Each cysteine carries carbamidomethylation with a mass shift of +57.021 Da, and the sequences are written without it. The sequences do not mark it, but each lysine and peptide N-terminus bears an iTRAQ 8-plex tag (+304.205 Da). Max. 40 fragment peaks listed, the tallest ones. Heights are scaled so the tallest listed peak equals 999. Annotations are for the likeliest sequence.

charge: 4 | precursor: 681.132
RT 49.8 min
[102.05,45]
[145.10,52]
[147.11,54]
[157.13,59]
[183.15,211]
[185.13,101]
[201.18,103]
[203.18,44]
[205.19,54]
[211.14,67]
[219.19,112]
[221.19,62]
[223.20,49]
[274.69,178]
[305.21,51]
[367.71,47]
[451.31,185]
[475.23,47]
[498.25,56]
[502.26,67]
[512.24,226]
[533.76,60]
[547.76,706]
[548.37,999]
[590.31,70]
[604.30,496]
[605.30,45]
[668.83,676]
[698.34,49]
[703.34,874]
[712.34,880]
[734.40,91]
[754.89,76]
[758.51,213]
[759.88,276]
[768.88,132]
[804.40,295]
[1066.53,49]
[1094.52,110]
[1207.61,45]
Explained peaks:
  451.31 y1 +K
  548.37 y2 +P
  274.69 y2++
  758.51 y4 +PI
  734.40 b4
  367.71 b4++
  512.24 b6++ +EC
  1094.52 b7 +A
  547.76 b7++
  1207.61 b8 +I
  604.30 b8++
  668.83 b9++ +E
  712.34 b10++ +S
  768.88 b11++ +I
  804.40 b12++ +A
  703.34 b10-H2O++
  759.88 b11-H2O++
  1066.53 a7
  157.13 AI-CO internal
  183.15 PI-CO internal
  185.13 AI internal
  211.14 PI internal
  102.05 imm(E)
  305.21 whole tag
Top hit: RGTDECAIESIALAATPIPK 99%
Mods: only the fixed ones | Bonds covered: 11 of 19 | Measured neutral mass: 2720.499 Da

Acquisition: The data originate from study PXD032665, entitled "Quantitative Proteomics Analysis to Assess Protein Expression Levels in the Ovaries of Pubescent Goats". The sample derives from Capra hircus. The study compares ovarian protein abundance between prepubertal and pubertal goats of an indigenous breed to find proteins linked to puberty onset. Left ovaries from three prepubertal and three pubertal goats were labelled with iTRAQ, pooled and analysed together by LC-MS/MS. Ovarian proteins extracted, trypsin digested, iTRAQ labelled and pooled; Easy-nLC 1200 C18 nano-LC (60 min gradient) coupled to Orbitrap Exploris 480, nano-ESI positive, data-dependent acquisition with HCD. Conditions of this sample: strain: Anhui white goat; material: ovary; itraq mix: prepubertal and pubertal ovaries. The digest was prepared with trypsin.